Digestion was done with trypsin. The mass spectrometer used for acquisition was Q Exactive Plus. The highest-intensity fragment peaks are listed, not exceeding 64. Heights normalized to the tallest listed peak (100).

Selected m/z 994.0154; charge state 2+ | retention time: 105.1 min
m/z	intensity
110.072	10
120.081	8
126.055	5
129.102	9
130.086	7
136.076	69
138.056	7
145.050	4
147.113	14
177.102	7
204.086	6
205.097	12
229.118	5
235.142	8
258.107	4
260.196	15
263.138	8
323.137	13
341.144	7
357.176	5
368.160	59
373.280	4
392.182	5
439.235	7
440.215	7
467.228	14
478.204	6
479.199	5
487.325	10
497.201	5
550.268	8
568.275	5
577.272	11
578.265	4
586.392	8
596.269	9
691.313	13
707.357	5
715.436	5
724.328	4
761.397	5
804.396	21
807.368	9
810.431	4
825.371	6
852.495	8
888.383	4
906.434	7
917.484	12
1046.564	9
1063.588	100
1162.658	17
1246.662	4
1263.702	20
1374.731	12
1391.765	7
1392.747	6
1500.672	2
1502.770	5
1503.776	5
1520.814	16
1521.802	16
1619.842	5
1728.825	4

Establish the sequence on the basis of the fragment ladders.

Precursor (2+) at m/z 994.0154: neutral mass 1986.016 Da.

y series, read from the C-terminus, starting from water plus a proton (19.018):
y1 147.113: +128.095 = K
y2 260.196: +113.083 = L/I
y3 373.280: +113.084 = L/I
y4 487.325: +114.045 = N
y5 586.392: +99.067 = V
y6 715.436: +129.044 = E
y7 852.495: +137.059 = H
y9 1063.588: +211.093 = a gap consistent with N + P
y10 1162.658: +99.070 = V
y11 1263.702: +101.044 = T
y12 1391.765: +128.063 = Q
y13 1520.814: +129.049 = E
Delta mass, final y ion to intact peptide (MH+): 466.21 = residues not identified by this step

Starting from a proton (1.007), the b series reads from the N-terminus:
b2 205.097: +204.090 = a gap consistent with F + G
b3 368.160: +163.063 = Y
b4 467.228: +99.068 = V
b5 596.269: +129.041 = E
b6 724.328: +128.059 = Q
b7 825.371: +101.043 = T

Partial sequence: <204.090>YVEQTV<211.093>HEVNLLK. Read L as L or I.

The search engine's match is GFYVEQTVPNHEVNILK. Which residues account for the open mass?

- GF: calculated 204.090, observed 204.090
- PN: calculated 211.096, observed 211.093
Whole peptide: calculated 1986.021 Da, measured 1986.016.

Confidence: 99%
Peak labels: 110.072 -> immonium H | 120.081 -> immonium F | 129.102 -> y1-18 | 130.086 -> y1-17 | 136.076 -> immonium Y | 147.113 -> y1 | 177.102 -> a2 | 205.097 -> b2 | 229.118 -> int VE | 235.142 -> int YV-28 | 258.107 -> int EQ | 260.196 -> y2 | 263.138 -> int YV | 357.176 -> int VEQ | 368.160 -> b3 | 373.280 -> y3 | 392.182 -> int YVE | 439.235 -> a4 | 467.228 -> b4 | 478.204 -> int PNHE | 487.325 -> y4 | 568.275 -> a5 | 577.272 -> int PNHEV | 578.265 -> b5-18 | 586.392 -> y5 | 596.269 -> b5 | 691.313 -> int PNHEVN | 715.436 -> y6 | 724.328 -> b6 | 807.368 -> b7-18 | 810.431 -> y14^2+ | 825.371 -> b7 | 852.495 -> y7 | 906.434 -> b8-18 | 1046.564 -> y9-17 | 1063.588 -> y9 | 1162.658 -> y10 | 1246.662 -> y11-17 | 1263.702 -> y11 | 1374.731 -> y12-17 | 1391.765 -> y12 | 1503.776 -> y13-17 | 1520.814 -> y13